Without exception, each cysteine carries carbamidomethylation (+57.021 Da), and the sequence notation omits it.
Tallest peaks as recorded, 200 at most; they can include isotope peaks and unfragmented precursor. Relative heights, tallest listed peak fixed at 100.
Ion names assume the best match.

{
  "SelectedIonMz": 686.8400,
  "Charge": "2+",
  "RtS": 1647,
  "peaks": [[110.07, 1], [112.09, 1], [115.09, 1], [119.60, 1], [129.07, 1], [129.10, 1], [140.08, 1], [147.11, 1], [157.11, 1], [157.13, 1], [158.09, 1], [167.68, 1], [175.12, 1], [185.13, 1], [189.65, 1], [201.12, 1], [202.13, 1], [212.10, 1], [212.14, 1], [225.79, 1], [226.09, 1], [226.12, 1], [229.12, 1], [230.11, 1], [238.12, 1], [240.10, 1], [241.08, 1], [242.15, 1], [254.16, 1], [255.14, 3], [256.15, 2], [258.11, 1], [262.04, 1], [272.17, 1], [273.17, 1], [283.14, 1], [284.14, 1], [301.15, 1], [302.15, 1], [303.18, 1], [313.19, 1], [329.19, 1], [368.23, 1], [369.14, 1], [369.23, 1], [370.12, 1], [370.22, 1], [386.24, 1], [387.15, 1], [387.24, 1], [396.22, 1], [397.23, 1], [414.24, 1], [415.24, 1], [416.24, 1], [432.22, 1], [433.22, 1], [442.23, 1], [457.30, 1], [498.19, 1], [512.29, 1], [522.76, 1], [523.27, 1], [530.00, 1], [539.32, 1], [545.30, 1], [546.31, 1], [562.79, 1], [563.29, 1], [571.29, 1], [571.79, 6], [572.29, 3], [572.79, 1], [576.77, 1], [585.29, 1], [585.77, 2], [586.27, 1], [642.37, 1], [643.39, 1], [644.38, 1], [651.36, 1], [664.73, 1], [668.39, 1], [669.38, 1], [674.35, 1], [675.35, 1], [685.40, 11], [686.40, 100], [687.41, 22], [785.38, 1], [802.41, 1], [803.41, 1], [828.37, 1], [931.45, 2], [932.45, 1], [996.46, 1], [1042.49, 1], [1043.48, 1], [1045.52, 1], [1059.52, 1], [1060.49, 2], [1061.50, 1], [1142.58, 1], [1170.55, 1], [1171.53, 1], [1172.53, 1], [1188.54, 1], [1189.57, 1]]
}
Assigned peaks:
175.12	y1 +R
303.18	y2 +Q
432.22	y3 +E
545.30	y4 +I
674.35	y5 +E
802.41	y6 +Q
931.45	y7 +E
1060.49	y8 +Q(+0.98)
1188.54	y9 +Q
185.13	b2 +AL
313.19	b3 +Q
442.23	b4 +Q(+0.98)
828.37	b7 +EQE
157.11	y1-H2O
158.09	y1-NH3
785.38	y6-NH3
1042.49	y8-H2O
1171.53	y9-NH3
585.77	y9-H2O++
157.13	a2
414.24	a4
369.14	int(QQ(+0.98)E-H2O)
387.15	int(QQ(+0.98)E)
112.09	imm R-NH3
433.22	y3 13C
546.31	y4 13C
586.27	y9-H2O++ 13C
803.41	y6 13C
932.45	y7 13C
1061.50	y8 13C
1172.53	y9-NH3 13C
Putative peptide: ALQQ(+0.98)EQEIEQR
Certainty: confident
Molecular formula: C56H93N17O23
Calculated mass: 1371.6630 Da
Precursor mass error: +1.8 ppm
Explained intensity: 11%
Bonds covered: 9 of 10

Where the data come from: Sample origin: Homo sapiens. Protease: trypsin. MS2 fragmentation method: HCD.